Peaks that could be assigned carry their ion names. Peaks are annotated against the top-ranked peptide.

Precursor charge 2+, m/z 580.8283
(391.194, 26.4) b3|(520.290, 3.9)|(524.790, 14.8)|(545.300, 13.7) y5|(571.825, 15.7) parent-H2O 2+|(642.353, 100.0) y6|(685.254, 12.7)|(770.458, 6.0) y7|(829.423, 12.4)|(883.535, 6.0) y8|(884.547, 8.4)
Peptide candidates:
* NYLKPAEVAR 90%
Mods: none
Molecular formula: C52H85N15O15

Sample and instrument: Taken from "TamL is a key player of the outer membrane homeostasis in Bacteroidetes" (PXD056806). Organism(s): Flavobacterium johnsoniae. Experimental condition: medium: CYE medium. Enzyme: trypsin. The mass spectrometer used for acquisition was timsTOF Pro.